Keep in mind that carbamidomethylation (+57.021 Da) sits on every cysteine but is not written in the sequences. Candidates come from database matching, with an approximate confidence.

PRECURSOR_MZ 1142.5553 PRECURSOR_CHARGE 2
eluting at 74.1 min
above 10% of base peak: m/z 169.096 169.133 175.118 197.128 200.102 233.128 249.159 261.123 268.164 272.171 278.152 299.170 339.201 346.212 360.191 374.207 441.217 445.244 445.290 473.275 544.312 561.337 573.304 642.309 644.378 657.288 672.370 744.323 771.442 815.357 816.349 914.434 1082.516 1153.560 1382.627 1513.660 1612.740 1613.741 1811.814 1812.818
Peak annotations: 278.152 y(2), 441.217 y(3), 657.288 y(5), 744.323 y(6), 815.357 y(7), 914.434 y(8), 1082.516 y(10), 1153.560 y(11), 1382.627 y(13), 1513.660 y(14), 1612.740 y(15), 1811.814 y(17), 197.128 b(2), 360.191 b(3), 473.275 b(4), 544.312 b(5), 672.370 b(6), 771.442 b(7), 261.123 y(2)-NH3, 169.133 a(2), 644.378 a(6), 169.096 internal-AP, 200.102 internal-AQ, 268.164 internal-PAV, 299.170 internal-AQV, 339.201 internal-APAV, 374.207 internal-PYI, 445.244 internal-PYIA, 573.304 internal-PYIAQ, 1613.741 y(15) M+1, 1812.818 y(17) M+1
Sequence: VPYIAQVMNDAPAVASTDYMK (0.99)
Mods: none; Elemental formula: C101H158N24O32S2; Calculated mass: 2283.0915 Da; Share of listed intensity explained: 86%; Backbone bonds with an ion: 15 of 20; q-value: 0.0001; Protein match: Pyruvate dehydrogenase E1 component (aceE, P0AFG9)

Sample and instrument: Sample from Escherichia coli. The digestion used trypsin. Instrument: Q Exactive, HCD.